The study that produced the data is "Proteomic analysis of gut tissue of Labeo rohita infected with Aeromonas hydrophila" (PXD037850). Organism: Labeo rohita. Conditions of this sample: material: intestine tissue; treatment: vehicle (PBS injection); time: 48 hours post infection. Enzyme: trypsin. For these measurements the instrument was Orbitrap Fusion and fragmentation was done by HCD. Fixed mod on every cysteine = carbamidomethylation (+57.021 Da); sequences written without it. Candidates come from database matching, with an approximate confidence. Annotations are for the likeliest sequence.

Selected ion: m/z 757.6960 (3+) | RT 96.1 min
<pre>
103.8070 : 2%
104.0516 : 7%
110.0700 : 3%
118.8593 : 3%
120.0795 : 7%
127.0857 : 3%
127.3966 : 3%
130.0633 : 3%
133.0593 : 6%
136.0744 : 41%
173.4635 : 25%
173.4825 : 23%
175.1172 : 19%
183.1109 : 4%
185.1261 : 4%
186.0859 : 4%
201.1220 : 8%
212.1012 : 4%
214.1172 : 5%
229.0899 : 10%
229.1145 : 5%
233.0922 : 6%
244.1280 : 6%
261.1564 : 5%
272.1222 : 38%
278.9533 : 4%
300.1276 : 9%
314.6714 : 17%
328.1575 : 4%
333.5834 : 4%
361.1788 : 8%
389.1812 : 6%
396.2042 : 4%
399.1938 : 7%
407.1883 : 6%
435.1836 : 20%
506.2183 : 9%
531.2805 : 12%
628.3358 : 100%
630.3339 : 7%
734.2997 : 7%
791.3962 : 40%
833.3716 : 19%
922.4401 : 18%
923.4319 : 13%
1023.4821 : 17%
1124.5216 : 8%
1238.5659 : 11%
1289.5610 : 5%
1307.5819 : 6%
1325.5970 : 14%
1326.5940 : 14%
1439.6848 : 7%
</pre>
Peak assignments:
y1+ +R 175.1172
y3+ +AD 361.1788
y5+ +GI 531.2805
y6+ +P 628.3358
y6++ 314.6714
y7+ +Y 791.3962
y7++ 396.2042
y8+ +M 922.4401
y9+ +T 1023.4821
y10+ +T 1124.5216
y12+ +GG 1238.5659
y13+ +S 1325.5970
b2+ +(carb)-DL 272.1222
b3+ +Y 435.1836
b4+ +A 506.2183
b6+ +NN 734.2997
b7+ +V 833.3716
y13-H2O+ 1307.5819
a2+ 244.1280
a3+ 407.1883
LS-H2O internal 183.1109
IA internal 185.1261
AN internal 186.0859
LS internal 201.1220
NV internal 214.1172
NN internal 229.0899
TM internal 233.0922
ANN internal 300.1276
NNV internal 328.1575
ANNV internal 399.1938
imm(M) 104.0516
imm(Y) 136.0744
y13+ isotope 1326.5940
Candidate sequences:
1. (carb)-DLYANNVLSGGTTMYPGIADR	85%
Modified residues: carbamylation on the N-terminus
Elemental formula: C97H151N27O34S
Monoisotopic mass: 2270.0637 Da
Mass error: +1.1 ppm
Cleavages seen: 15 of 20
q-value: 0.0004